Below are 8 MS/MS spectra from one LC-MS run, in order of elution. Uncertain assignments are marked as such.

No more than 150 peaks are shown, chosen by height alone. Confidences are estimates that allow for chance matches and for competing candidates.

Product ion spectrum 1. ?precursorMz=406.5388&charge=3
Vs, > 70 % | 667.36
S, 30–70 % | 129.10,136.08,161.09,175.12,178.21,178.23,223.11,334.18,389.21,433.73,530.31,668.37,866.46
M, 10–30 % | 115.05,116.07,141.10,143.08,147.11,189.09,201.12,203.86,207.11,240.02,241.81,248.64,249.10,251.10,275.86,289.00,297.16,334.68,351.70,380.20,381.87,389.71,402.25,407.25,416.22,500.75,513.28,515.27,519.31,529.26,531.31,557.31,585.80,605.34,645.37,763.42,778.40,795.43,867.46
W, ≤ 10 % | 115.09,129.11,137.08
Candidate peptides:
  TSYAQHQQVR (prob. 0.99)
Formula: C51H80N18O17; Intensity explained: 53%; Cleavages seen: 7 of 9; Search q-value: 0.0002
Peak labels: y1 175.12 | y3 402.25 | y4 530.31 | y5 667.36 | y5^2 334.18 | y6 795.43 | y7 866.46 | y7^2 433.73 | y8^2 515.27 | b2 189.09 | y4-NH3 513.28 | y6-NH3 778.40 | a2 161.09 | internal SY-CO 223.11 | internal SY 251.10 | Y immonium 136.08 | Y immonium iso1 137.08 | y5^2 iso1 334.68 | y4 iso1 531.31 | y5 iso1 668.37 | y7 iso1 867.46

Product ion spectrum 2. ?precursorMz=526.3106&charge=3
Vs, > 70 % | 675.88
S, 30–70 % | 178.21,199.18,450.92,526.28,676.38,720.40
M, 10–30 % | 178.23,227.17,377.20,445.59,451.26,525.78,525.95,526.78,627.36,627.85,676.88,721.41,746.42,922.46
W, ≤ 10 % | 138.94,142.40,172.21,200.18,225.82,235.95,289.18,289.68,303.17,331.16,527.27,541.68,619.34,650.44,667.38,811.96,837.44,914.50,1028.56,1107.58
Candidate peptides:
  LLPPKNPATK[+114.0429]QQK (prob. 0.80)
  LLPPKNPATKQQK[+114.0429] (prob. 0.10)
The doubt is over which residue is modified.
Peak labels (best match): y5 746.42 | y7 914.50 | y8 1028.56 | y10^2 627.36 | y11^2 675.88 | y11^3 450.92 | b2 227.17 | y11-NH3^2 667.38 | a2 199.18 | a2 iso1 200.18 | y11^3 iso1 451.26 | y11^2 iso1 676.38 | y11^2 iso2 676.88

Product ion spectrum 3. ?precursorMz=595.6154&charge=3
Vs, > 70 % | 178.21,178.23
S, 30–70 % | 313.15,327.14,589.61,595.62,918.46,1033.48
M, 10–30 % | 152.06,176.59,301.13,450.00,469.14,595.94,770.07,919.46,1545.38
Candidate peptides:
  HSQYHVDGSLEK[+114.0429]DR (prob. 0.60)
Peak labels: y7 918.46 | y8 1033.48 | b5^2 327.14 | precursor-H2O^3 589.61 | precursor^3 595.62 | y7 iso1 919.46

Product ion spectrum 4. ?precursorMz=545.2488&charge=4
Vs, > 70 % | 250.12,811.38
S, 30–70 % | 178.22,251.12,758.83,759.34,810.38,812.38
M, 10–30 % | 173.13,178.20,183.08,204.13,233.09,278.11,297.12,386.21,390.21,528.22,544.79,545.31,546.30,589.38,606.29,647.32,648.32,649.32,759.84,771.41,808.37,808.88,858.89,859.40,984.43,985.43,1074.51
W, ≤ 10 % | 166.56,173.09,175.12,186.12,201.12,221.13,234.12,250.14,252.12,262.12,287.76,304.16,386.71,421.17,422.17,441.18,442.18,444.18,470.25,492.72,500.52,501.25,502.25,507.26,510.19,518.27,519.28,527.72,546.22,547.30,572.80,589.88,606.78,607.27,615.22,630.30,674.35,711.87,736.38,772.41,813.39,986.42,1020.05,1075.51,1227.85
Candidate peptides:
  EANFTVSSMHGDMPQK[+114.0429]ER (prob. 0.99)
Formula: C89H140N28O32S2; Intensity explained: 26%; Cleavages seen: 9 of 17; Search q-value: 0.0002
Peak labels: y1 175.12 | y2 304.16 | y4 674.35 | y5 771.41 | y5^2 386.21 | y8 1074.51 | y9^2 606.29 | y12^2 758.83 | y13^2 808.37 | y14^2 858.89 | b2-H2O 183.08 | b3-H2O 297.12 | b4-H2O 444.18 | a2 173.09 | y5^2 iso1 386.71 | y12^2 iso1 759.34 | y12^2 iso2 759.84 | y5 iso1 772.41 | y13^2 iso1 808.88 | y14^2 iso1 859.40 | y8 iso1 1075.51
Probably mixed in: NYYEQWGK (2+), giving y2 204.13 | b2 278.11 | y3 390.21 | b3 441.18 | y4 518.27 | y5 647.32 | y6 810.38

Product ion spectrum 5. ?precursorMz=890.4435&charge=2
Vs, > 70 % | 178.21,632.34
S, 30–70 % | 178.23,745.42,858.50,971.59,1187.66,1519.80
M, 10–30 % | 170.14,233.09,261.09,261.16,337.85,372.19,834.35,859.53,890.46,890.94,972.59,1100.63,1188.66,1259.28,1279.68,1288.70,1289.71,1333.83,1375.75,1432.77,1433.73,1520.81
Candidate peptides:
  EMSGSTSELLIK[+114.0429]ENK (prob. 0.99)
Formula: C73H126N20O29S; Intensity explained: 63%; Cleavages seen: 11 of 14; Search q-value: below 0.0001
Peak labels: y2 261.16 | y4 632.34 | y5 745.42 | y6 858.50 | y7 971.59 | y8 1100.63 | y9 1187.66 | y10 1288.70 | y11 1375.75 | y12 1432.77 | y13 1519.80 | b2 261.09 | y3-H2O 372.19 | a2 233.09 | y7 iso1 972.59 | y9 iso1 1188.66 | y10 iso1 1289.71 | y13 iso1 1520.81

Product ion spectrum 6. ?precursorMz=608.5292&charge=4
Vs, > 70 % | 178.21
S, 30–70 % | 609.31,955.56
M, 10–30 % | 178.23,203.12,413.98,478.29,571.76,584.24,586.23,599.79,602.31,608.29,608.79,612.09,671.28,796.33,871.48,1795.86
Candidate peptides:
  QC[+57.0215]PLK[+114.0429]VSYGIGDEEHDQEGR (prob. 0.60)
Peak labels: y10^2 586.23 | y12^2 671.28 | y14^2 796.33

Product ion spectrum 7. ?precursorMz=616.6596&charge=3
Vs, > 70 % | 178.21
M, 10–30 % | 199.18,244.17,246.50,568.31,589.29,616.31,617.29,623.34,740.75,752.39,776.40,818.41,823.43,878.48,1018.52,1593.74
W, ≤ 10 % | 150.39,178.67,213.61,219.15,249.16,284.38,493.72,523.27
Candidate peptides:
  KNPEVPVNFAEFSK[+114.0429]K (prob. 0.85)
Formula: C84H130N22O25; Intensity explained: 12%; Cleavages seen: 3 of 14; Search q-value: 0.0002
Peak labels: y6 823.43 | b5 568.31 | b8 878.48

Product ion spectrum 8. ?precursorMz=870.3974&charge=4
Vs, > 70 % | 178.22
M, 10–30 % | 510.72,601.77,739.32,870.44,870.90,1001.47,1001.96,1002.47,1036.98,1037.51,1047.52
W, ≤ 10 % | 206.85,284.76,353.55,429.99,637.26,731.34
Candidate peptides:
  EHEHVVEC[+57.0215]ISWAPESSYSSISEATGSETK[+114.0429]K (prob. 0.50)
  EHEHVVEC[+57.0215]ISWAPESSYSSISEATGSETKK[+114.0429] (prob. 0.10)
The doubt is over which residue is modified.
Peak labels (best match): y18^2 1001.47 | y19^2 1036.98 | b6 731.34 | b8^2 510.72 | b12^2 739.32 | y9-NH3 1047.52 | b10-H2O^2 601.77 | y18^2 iso1 1001.96 | y18^2 iso2 1002.47

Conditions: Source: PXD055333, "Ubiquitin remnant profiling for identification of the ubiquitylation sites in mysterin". The sample material stems from Homo sapiens. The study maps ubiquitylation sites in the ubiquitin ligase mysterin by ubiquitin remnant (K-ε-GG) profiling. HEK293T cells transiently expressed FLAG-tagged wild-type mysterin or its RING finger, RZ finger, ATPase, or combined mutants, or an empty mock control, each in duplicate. Recorded for this sample: strain: HEK293T; material: cells; genotype: mysterin ATPase mutant (K2426A/K2775A) overexpression; extract: K-ε-GG ubiquitin remnant peptide enrichment. Digestion was done with trypsin. Fragment spectra were generated by HCD and measured on Orbitrap Fusion Lumos.